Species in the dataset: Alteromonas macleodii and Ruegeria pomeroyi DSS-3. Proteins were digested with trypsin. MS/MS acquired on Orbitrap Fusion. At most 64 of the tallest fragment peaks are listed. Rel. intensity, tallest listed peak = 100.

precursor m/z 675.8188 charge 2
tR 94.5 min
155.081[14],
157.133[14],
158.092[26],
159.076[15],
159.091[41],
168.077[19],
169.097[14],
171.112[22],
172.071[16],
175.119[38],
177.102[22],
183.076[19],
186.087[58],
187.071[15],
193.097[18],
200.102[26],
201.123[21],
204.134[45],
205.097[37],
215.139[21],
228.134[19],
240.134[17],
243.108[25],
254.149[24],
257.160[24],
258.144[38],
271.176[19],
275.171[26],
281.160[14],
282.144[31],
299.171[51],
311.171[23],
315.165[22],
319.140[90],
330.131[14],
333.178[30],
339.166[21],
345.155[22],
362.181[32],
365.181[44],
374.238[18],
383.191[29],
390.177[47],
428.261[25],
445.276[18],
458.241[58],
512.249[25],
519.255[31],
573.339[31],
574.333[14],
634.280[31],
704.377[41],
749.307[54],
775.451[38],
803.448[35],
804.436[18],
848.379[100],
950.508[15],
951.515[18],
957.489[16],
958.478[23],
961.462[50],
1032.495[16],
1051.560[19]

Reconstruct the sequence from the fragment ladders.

Precursor record: m/z 675.8188 | charge 2+ | neutral mass 1349.623 Da.

With water plus a proton (19.018) as the starting point, the y ladder from the C-terminus reads:
y2 204.134: +185.116 = a mass that would fit G + K
y3 333.178: +129.044 = E
y4 519.255: +186.077 = W
y5 634.280: +115.025 = D
y6 749.307: +115.027 = D
y7 848.379: +99.072 = V
y8 961.462: +113.083 = L/I
y9 1032.495: +71.033 = A
Beyond the last y ion, up to the whole peptide (MH+): 318.14 = a stretch of undetermined residues

Beginning at a proton (1.007), read the b ions from the N-terminus:
b2 205.097: +204.090 = a mass that would fit F + G
b3 319.140: +114.043 = N
b4 390.177: +71.037 = A

That gives [204.090]NALVDDWE[185.116]; these steps do not settle the rest. Read L as L or I.

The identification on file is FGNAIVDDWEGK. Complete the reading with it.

Gap 204.090 -> FG (204.090)
Gap 185.116 -> GK (185.116)
Its calculated mass is 1349.625 Da, and the precursor gives 1349.623.

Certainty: confident, 99%
Annotated peaks:
- 159.091: imm W
- 177.102: a2
- 204.134: y2
- 205.097: b2
- 243.108: GNA internal
- 315.165: y3-H2O
- 319.140: b3
- 330.131: VDD internal
- 333.178: y3
- 362.181: a4
- 390.177: b4
- 519.255: y4
- 634.280: y5
- 749.307: y6
- 848.379: y7
- 961.462: y8
- 1032.495: y9
Probably co-isolated: QGLTFVMGAAVQK (2+), giving b2 186.087, y2 275.171, b3 299.171, y3 374.238, y4 445.276, y7 704.377, y8 803.448, y9 950.508, y10 1051.560